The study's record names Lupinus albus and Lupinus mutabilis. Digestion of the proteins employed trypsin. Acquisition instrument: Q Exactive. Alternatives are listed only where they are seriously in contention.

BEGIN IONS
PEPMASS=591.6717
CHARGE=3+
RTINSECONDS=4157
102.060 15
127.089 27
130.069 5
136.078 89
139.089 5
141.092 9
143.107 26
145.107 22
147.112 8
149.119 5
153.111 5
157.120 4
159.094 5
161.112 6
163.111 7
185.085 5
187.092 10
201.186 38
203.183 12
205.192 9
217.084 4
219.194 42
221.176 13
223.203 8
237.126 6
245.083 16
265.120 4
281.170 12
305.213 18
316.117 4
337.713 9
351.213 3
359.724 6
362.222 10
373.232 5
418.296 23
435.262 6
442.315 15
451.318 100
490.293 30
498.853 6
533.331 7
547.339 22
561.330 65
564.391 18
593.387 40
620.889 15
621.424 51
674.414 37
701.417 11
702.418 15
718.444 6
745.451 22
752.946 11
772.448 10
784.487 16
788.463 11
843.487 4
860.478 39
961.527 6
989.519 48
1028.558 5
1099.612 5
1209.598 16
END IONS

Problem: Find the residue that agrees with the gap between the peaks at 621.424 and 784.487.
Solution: Subtraction gives 163.063, which matches the residue mass of tyrosine (Y) (163.063).

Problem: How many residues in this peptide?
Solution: 11 residues.

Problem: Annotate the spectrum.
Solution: 136.078 (imm. Y), 305.213 (cleaved tag), 451.318 (y1), 490.293 (b2), 533.331 (a3), 561.330 (b3), 621.424 (y3), 674.414 (b4), 745.451 (b5), 784.487 (y4), 860.478 (b6), 961.527 (a7), 989.519 (b7), 1028.558 (y6), 1209.598 (b9)

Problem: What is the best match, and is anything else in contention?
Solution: [iTRAQ8plex]-GQALADEYGIK[iTRAQ8plex]
Reliability: 0.99

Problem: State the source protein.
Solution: Putative small monomeric GTPase (Lalb_Chr20g0113201, A0A6A5N1X0, Lupinus albus), residues 144 to 154; it is shared, with other genes numbering 12.